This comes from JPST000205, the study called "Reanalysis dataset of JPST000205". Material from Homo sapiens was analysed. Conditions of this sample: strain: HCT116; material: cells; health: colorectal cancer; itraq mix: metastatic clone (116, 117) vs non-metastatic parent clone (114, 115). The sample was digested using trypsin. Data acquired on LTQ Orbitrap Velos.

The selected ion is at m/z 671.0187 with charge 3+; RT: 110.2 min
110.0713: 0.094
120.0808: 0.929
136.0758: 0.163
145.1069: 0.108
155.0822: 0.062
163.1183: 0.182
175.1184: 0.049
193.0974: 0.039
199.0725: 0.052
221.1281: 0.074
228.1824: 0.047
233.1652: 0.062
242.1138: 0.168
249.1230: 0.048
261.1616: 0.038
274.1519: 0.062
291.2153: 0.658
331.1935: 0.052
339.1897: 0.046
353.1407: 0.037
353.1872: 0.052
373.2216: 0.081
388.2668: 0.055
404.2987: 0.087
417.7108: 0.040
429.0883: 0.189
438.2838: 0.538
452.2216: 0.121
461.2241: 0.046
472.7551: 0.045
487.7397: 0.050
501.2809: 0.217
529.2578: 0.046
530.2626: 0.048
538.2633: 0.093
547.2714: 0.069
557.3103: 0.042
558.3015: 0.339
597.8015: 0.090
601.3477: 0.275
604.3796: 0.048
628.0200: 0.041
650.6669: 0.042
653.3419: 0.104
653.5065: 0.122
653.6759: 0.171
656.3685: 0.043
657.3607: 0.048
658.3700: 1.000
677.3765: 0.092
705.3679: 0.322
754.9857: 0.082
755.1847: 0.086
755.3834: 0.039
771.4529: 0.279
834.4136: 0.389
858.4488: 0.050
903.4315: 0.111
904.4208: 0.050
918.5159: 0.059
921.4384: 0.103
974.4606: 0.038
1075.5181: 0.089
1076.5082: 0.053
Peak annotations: y1 = 291.22, y2 = 438.28, y3 = 601.35, y4 = 658.37, y5 = 771.45, y6 = 918.52, b1 = 274.15, b2 = 373.22, b3 = 501.28, b4 = 558.30, b5 = 705.37, b6 = 834.41, b7 = 921.44, b7-H2O = 903.43, b7-NH3 = 904.42, b9-H2O = 1075.52, b9-NH3 = 1076.51, a5 = 677.38, internal TF-CO = 221.13, internal FL-CO = 233.17, internal TF = 249.12, internal FL = 261.16, Imm-F = 120.08, Imm-Y = 136.08
Match: [iTRAQ4plex]-EVQGFESATFLGYFK[iTRAQ4plex]
P(correct): 0.99
PTMs: an iTRAQ 4-plex tag on the N-terminus and an iTRAQ 4-plex tag on K15 | Molecular formula: C90[13C]6H139N19[15N]2O26 | Precursor error: +0.0 ppm | Matched intensity: 67% | Bonds covered: 13 of 14 | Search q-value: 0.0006 | Order not shown by the fragments: A8-T9